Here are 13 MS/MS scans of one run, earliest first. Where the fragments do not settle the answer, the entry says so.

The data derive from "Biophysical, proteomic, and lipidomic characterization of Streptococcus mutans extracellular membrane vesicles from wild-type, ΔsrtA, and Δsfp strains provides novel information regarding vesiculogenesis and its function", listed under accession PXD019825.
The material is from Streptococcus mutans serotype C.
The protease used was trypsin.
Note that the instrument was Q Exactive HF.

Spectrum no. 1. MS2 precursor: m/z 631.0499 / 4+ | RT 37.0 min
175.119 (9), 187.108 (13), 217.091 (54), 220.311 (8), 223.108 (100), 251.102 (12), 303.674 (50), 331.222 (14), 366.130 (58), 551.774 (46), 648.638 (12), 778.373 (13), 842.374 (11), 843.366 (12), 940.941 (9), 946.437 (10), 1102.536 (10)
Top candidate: SYDVLPPAM(+15.99)AKDDPYSAHTDRR
How sure: 90%
Next best: n/a
Precursor error: +0.1 ppm
Ions assigned:
| m/z | ion |
|---|---|
| 175.119 | y1 |
| 331.222 | y2 |
| 1102.536 | y9 |
| 551.774 | y9²⁺ |
| 648.638 | y17³⁺ |
| 251.102 | b2 |
| 366.130 | b3 |
| 223.108 | a2 |

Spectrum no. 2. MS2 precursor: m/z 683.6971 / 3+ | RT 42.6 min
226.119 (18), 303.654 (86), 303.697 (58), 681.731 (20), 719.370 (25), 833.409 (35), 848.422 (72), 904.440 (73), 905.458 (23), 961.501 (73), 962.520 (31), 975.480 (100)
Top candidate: SSNKNFIGLLAANSNENKK
How sure: 90%
Next best: n/a
Precursor error: +2.1 ppm
Ions assigned:
| m/z | ion |
|---|---|
| 719.370 | y6 |
| 833.409 | y7 |
| 904.440 | y8 |
| 975.480 | y9 |
| 848.422 | b8 |
| 961.501 | b9 |

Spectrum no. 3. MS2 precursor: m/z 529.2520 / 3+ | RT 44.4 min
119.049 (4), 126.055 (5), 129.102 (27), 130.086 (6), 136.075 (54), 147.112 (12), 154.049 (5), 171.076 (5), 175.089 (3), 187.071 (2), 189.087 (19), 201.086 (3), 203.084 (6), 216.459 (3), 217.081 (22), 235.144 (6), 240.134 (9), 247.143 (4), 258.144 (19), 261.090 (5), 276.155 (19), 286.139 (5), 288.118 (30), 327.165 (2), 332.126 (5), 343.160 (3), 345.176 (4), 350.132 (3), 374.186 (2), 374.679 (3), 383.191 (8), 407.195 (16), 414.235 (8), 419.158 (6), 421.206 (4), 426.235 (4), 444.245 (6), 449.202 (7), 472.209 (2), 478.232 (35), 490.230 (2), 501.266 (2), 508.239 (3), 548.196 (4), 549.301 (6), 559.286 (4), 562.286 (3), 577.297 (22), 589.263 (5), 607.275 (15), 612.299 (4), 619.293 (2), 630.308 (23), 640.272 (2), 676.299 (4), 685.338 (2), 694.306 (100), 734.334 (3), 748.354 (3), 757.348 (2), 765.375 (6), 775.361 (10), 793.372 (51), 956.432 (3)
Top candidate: SEKVGEYVSEAMEK
How sure: 99%
Next best: n/a
Precursor error: +0.0 ppm
Ions assigned:
| m/z | ion |
|---|---|
| 147.112 | y1 |
| 276.155 | y2 |
| 407.195 | y3 |
| 478.232 | y4 |
| 607.275 | y5 |
| 694.306 | y6 |
| 956.432 | y8 |
| 685.338 | y12²⁺ |
| 217.081 | b2 |
| 345.176 | b3 |
| 444.245 | b4 |
| 501.266 | b5 |
| 630.308 | b6 |
| 793.372 | b7 |
| 129.102 | y1-H2O |
| 130.086 | y1-NH3 |
| 258.144 | y2-H2O |
| 589.263 | y5-H2O |
| 676.299 | y6-H2O |
| 327.165 | b3-H2O |
| 426.235 | b4-H2O |
| 612.299 | b6-H2O |
| 775.361 | b7-H2O |
| 189.087 | a2 |
| 765.375 | a7 |
| 175.089 | int(AM-CO) |
| 187.071 | int(GE) |
| 201.086 | int(EA) |
| 203.084 | int(AM) |
| 261.090 | int(ME) |
| 286.139 | int(VGE) |
| 288.118 | int(SEA) |
| 332.126 | int(EAM) |
| 350.132 | int(GEY) |
| 414.235 | int(EKVG) |
| 419.158 | int(SEAM) |
| 449.202 | int(VGEY) |
| 136.075 | immonium Y |

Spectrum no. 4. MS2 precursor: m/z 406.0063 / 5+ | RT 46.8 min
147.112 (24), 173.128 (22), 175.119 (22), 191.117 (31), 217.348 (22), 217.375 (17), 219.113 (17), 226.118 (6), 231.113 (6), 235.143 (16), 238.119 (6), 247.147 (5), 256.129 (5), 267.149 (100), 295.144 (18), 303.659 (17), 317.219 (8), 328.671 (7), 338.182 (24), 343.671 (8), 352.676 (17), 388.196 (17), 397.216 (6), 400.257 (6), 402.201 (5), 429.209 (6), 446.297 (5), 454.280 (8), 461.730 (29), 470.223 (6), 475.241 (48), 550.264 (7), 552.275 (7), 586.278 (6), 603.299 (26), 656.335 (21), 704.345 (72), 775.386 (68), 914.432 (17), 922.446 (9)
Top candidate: DKGAGEFKYVQFSDHGIK
How sure: 90%
Next best: n/a
Precursor error: -0.2 ppm
Ions assigned:
| m/z | ion |
|---|---|
| 147.112 | y1 |
| 317.219 | y3 |
| 454.280 | y4 |
| 656.335 | y6 |
| 328.671 | y6²⁺ |
| 402.201 | y7²⁺ |
| 552.275 | y14³⁺ |
| 429.209 | b5 |
| 914.432 | y8-NH3 |
| 226.118 | b2-H2O |
| 603.299 | b11-H2O²⁺ |
Likely interfering peptide: FFFATQHYR/3 at m/z 406.20, with y1 175.119, b2 295.144, y2 338.182, y3 475.241, y5 704.345, y6 775.386, y7 922.446

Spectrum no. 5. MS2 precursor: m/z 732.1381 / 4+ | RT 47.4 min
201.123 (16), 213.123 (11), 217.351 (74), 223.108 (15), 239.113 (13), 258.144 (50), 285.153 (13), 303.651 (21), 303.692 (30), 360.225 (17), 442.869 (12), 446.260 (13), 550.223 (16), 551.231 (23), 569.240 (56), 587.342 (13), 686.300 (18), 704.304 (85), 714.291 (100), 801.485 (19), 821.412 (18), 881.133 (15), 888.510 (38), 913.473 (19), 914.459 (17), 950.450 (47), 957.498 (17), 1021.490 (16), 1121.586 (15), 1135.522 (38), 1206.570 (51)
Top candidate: GNISGQKVEVSSEEKLTNHSTINLNVK
How sure: 90%
Next best: n/a
Precursor error: +1.0 ppm
Ions assigned:
| m/z | ion |
|---|---|
| 360.225 | y3 |
| 587.342 | y5 |
| 801.485 | y7 |
| 888.510 | y8 |
| 957.498 | y17²⁺ |
| 881.133 | y24³⁺ |
| 285.153 | b3 |
| 913.473 | b9 |
| 1121.586 | y10-H2O |

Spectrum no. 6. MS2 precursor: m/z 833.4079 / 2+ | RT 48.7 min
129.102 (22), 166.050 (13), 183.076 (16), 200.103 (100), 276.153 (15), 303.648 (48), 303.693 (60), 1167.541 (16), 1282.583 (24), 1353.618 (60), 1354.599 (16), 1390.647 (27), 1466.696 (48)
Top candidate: AQIADYIRENTDEK
How sure: 90%
Next best: n/a
Precursor error: +0.4 ppm
Ions assigned:
| m/z | ion |
|---|---|
| 276.153 | y2 |
| 1282.583 | y10 |
| 1353.618 | y11 |
| 1466.696 | y12 |
| 200.103 | b2 |
| 1390.647 | b12 |
| 129.102 | y1-H2O |
| 183.076 | b2-NH3 |

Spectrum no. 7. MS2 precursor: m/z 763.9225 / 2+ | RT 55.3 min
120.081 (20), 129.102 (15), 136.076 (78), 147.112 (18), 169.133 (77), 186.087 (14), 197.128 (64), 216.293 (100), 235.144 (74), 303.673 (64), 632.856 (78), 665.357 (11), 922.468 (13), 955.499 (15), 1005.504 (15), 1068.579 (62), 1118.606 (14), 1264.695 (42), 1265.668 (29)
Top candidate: YVPVIDKEWHLK
How sure: 90%
Next best: n/a
Precursor error: +0.8 ppm
Ions assigned:
| m/z | ion |
|---|---|
| 147.112 | y1 |
| 955.499 | y7 |
| 1068.579 | y8 |
| 1264.695 | y10 |
| 632.856 | y10²⁺ |
| 129.102 | y1-H2O |
| 235.144 | a2 |
| 169.133 | int(VP-CO) |
| 197.128 | int(VP) |
| 136.076 | immonium Y |

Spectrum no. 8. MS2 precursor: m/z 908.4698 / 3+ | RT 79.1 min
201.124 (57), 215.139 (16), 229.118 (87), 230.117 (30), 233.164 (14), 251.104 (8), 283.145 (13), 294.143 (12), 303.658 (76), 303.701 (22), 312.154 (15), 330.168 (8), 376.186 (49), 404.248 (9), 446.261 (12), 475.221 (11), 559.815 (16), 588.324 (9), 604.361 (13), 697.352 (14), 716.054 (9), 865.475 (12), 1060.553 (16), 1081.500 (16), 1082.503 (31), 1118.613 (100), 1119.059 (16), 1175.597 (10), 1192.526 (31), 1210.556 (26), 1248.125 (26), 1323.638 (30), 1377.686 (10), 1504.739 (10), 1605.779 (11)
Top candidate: VEFLDTTLRDGEQTPGVNFSIKEK
How sure: 90%
Next best: n/a
Precursor error: +2.3 ppm
Ions assigned:
| m/z | ion |
|---|---|
| 404.248 | y3 |
| 604.361 | y5 |
| 865.475 | y7 |
| 1118.613 | y10 |
| 559.815 | y10²⁺ |
| 1060.553 | y19²⁺ |
| 1248.125 | y22²⁺ |
| 229.118 | b2 |
| 376.186 | b3 |
| 1504.739 | b13 |
| 1605.779 | b14 |
| 201.124 | a2 |
| 215.139 | int(TL) |
| 312.154 | int(LDT-H2O) |
| 330.168 | int(LDT) |

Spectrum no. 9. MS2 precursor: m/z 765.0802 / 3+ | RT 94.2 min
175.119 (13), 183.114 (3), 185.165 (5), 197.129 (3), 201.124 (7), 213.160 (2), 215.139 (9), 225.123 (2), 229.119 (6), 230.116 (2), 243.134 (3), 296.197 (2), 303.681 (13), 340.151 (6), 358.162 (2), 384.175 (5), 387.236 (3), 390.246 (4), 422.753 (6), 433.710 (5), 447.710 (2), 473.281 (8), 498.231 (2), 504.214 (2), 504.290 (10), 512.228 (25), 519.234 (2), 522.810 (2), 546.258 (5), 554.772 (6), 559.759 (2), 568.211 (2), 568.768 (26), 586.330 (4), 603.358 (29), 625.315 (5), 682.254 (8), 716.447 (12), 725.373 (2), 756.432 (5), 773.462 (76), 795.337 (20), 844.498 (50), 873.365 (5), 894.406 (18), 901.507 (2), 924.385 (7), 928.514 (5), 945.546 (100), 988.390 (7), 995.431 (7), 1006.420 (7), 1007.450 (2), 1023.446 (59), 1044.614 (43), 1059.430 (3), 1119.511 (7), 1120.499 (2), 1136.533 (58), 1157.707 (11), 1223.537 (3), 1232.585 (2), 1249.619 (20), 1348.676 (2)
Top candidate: SNDNHNIVELLVTAGIVNSKR
How sure: 99%
Next best: n/a
Precursor error: +0.1 ppm
Ions assigned:
| m/z | ion |
|---|---|
| 175.119 | y1 |
| 390.246 | y3 |
| 504.290 | y4 |
| 603.358 | y5 |
| 716.447 | y6 |
| 773.462 | y7 |
| 387.236 | y7²⁺ |
| 844.498 | y8 |
| 422.753 | y8²⁺ |
| 945.546 | y9 |
| 473.281 | y9²⁺ |
| 1044.614 | y10 |
| 522.810 | y10²⁺ |
| 1157.707 | y11 |
| 568.211 | b5 |
| 682.254 | b6 |
| 795.337 | b7 |
| 894.406 | b8 |
| 447.710 | b8²⁺ |
| 1023.446 | b9 |
| 512.228 | b9²⁺ |
| 1136.533 | b10 |
| 568.768 | b10²⁺ |
| 1249.619 | b11 |
| 625.315 | b11²⁺ |
| 1348.676 | b12 |
| 725.373 | b13²⁺ |
| 586.330 | y5-NH3 |
| 756.432 | y7-NH3 |
| 928.514 | y9-NH3 |
| 1006.420 | b9-NH3 |
| 1119.511 | b10-NH3 |
| 559.759 | b10-H2O²⁺ |
| 1232.585 | b11-NH3 |
| 183.114 | int(VT-H2O) |
| 185.165 | int(IV-CO) |
| 201.124 | int(VT) |
| 213.160 | int(IV) |
| 215.139 | int(EL-CO) |
| 225.123 | int(EL-H2O) |
| 229.119 | int(VE) |
| 243.134 | int(EL) |

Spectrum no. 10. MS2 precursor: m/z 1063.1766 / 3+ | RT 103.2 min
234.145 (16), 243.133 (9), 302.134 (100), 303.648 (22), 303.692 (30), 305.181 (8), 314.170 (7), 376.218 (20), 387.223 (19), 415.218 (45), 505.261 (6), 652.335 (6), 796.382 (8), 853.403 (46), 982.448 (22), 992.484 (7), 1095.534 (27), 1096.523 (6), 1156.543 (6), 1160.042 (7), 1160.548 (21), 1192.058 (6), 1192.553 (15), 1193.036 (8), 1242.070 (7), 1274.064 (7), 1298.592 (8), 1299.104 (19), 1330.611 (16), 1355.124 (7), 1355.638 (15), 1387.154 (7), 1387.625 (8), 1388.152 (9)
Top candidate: TAEIINYAAEEGLRM(+15.99)EGEVLEGGSFEAASK
How sure: 90%
Next best: n/a
Precursor error: +1.7 ppm
Ions assigned:
| m/z | ion |
|---|---|
| 234.145 | y2 |
| 305.181 | y3 |
| 376.218 | y4 |
| 505.261 | y5 |
| 652.335 | y6 |
| 796.382 | y8 |
| 853.403 | y9 |
| 982.448 | y10 |
| 1095.534 | y11 |
| 1156.543 | y22²⁺ |
| 1192.058 | y23²⁺ |
| 1330.611 | y25²⁺ |
| 1387.154 | y26²⁺ |
| 302.134 | b3 |
| 415.218 | b4 |
| 387.223 | a4 |
| 243.133 | int(EI) |
| 314.170 | int(AEI) |
| 1192.553 | y23²⁺ isotope |

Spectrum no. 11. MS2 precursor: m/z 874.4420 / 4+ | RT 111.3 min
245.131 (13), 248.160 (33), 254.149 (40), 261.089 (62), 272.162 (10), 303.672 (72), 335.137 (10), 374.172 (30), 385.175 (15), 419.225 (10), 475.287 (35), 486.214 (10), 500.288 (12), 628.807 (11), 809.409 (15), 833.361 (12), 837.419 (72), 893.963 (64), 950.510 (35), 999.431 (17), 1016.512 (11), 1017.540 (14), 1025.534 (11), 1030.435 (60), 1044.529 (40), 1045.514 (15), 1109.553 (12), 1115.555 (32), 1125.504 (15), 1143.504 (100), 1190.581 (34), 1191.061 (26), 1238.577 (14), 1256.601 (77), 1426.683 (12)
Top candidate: GTIFVNPGTEVYEGMIIGENARENDLTVNITK
How sure: 90%
Next best: n/a
Precursor error: -0.3 ppm
Ions assigned:
| m/z | ion |
|---|---|
| 248.160 | y2 |
| 475.287 | y4 |
| 1017.540 | y9 |
| 837.419 | y15²⁺ |
| 893.963 | y16²⁺ |
| 950.510 | y17²⁺ |
| 1044.529 | y19²⁺ |
| 1190.581 | y21²⁺ |
| 272.162 | b3 |
| 419.225 | b4 |
| 1016.512 | b10 |
| 1115.555 | b11 |
| 254.149 | b3-H2O |
| 500.288 | b5-H2O |
| 245.131 | int(MI) |

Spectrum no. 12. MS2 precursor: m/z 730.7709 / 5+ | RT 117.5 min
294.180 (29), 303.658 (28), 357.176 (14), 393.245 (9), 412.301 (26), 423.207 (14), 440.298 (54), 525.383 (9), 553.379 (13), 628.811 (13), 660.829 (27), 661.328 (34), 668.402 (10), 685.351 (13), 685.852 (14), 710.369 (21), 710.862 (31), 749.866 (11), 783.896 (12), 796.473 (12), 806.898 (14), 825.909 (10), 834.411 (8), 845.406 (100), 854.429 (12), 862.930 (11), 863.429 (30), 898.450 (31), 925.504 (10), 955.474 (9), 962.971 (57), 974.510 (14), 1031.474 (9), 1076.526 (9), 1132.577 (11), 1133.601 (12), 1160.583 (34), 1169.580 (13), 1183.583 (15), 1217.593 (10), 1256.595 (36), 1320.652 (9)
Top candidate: RLGIIDDDGIDHVFTGAELNELSDEEFQKVFK
How sure: 90%
Next best: n/a
Precursor error: +6.4 ppm
Ions assigned:
| m/z | ion |
|---|---|
| 294.180 | y2 |
| 393.245 | y3 |
| 796.473 | y6 |
| 925.504 | y7 |
| 1169.580 | y9 |
| 1256.595 | y10 |
| 628.811 | y10²⁺ |
| 685.351 | y11²⁺ |
| 749.866 | y12²⁺ |
| 806.898 | y13²⁺ |
| 863.429 | y14²⁺ |
| 440.298 | b4 |
| 553.379 | b5 |
| 668.402 | b6 |
| 898.450 | b8 |
| 955.474 | b9 |
| 1183.583 | b11 |
| 1320.652 | b12 |
| 660.829 | b12²⁺ |
| 710.369 | b13²⁺ |
| 783.896 | b14²⁺ |
| 834.411 | b15²⁺ |
| 862.930 | b16²⁺ |
| 962.971 | b18²⁺ |
| 1076.526 | b20²⁺ |
| 825.909 | b15-NH3²⁺ |
| 854.429 | b16-NH3²⁺ |
| 412.301 | a4 |
| 525.383 | a5 |
| 357.176 | int(ELN) |
| 661.328 | b12²⁺ isotope |
| 685.852 | y11²⁺ isotope |

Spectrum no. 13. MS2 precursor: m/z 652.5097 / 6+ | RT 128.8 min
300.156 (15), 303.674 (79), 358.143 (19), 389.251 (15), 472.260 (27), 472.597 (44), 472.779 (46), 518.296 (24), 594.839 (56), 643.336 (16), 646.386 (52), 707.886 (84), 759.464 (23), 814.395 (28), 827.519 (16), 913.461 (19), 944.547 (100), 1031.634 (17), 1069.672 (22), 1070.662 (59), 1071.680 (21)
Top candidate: QKAVDTLGEEAAAVFDAHLMVLADPEMIGQIKETIR
How sure: 60%
Next best: another sequence or form (40%)
Ions assigned:
| m/z | ion |
|---|---|
| 389.251 | y3 |
| 518.296 | y4 |
| 646.386 | y5 |
| 759.464 | y6 |
| 944.547 | y8 |
| 472.779 | y8²⁺ |
| 594.839 | y10²⁺ |
| 707.886 | y12²⁺ |
| 472.260 | y12³⁺ |
| 643.336 | b6 |
| 814.395 | b16-H2O²⁺ |
| 300.156 | int(LGE) |
| 358.143 | int(PEM) |
| 472.597 | y12³⁺ isotope |